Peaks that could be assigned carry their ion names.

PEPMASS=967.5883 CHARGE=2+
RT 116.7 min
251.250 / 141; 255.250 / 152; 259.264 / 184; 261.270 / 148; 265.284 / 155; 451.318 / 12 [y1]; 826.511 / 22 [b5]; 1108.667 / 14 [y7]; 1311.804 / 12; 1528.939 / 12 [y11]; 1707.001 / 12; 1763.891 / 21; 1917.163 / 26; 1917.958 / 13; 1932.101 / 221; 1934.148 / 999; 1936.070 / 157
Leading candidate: (tmtpro)-THLGLPVFNTVK(tmtpro) - very likely, 90%
PTMs: a TMTpro tag on the N-terminus and a TMTpro tag on K12 | Molecular formula: C78[13C]14H150N18[15N]4O22 | Calculated monoisotopic mass: 1933.1646 Da | Error: -1.3 ppm | Explained intensity: 3% | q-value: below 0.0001 | Organism: Cricetulus griseus | Neutral mass: 1933.162 Da | Stretches of unproven order: H2-L5, P6-V11

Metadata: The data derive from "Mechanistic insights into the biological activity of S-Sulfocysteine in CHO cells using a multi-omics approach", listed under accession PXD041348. Source organism: Cricetulus griseus. Sample details: run type: fraction series; strain: CHO-K1 GS; material: cells; extract: tryptic peptides, high pH reversed-phase fraction; fraction: fraction 4. The digestion used trypsin. Instrument: timsTOF Pro.